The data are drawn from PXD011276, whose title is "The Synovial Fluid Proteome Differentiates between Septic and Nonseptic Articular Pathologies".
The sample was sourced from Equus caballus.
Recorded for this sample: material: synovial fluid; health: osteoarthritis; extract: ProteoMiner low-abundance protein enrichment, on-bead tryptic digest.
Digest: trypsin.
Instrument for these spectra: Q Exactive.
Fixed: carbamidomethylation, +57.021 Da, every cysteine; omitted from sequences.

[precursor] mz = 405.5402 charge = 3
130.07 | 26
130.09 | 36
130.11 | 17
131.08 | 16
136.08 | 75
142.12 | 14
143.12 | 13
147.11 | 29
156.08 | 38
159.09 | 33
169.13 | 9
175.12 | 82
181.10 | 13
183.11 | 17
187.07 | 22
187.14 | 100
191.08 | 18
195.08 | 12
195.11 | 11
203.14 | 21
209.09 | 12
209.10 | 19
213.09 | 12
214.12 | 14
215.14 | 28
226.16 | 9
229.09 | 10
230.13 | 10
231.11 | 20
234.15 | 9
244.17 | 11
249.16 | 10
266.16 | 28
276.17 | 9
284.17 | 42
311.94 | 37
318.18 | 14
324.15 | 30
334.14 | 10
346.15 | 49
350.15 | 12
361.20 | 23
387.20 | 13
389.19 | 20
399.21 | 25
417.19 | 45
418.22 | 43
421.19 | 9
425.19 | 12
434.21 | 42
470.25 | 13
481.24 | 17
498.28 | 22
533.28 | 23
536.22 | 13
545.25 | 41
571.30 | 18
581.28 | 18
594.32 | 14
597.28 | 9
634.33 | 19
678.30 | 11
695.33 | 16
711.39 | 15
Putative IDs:
1) (-17.03)-QPHAQVTWHK, probability 99%
Elemental formula: C56H79N17O14; Calculated mass: 1213.5992 Da; Matched intensity: 34%; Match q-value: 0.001; Source protein: Basement membrane-specific heparan sulfate proteoglycan core protein (HSPG2, F7DMY7); Measured neutral mass: 1213.599 Da; Order not fixed by the main ion series: Q1-P2
Labelled peaks:
| m/z | ion |
|---|---|
| 147.11 | y1 +K |
| 284.17 | y2 +H |
| 470.25 | y3 +W |
| 571.30 | y4 +T |
| 209.09 | b2 +(-17.03)-QP |
| 346.15 | b3 +H |
| 417.19 | b4 +A |
| 545.25 | b5 +Q |
| 130.09 | y1-NH3 |
| 266.16 | y2-H2O |
| 191.08 | b2-H2O |
| 181.10 | a2 |
| 389.19 | a4 |
| 387.20 | internal VTW |
| 425.19 | internal TWH |
| 434.21 | internal PHAQ |
| 533.28 | internal PHAQV |
| 634.33 | internal PHAQVT |
| 159.09 | W immonium |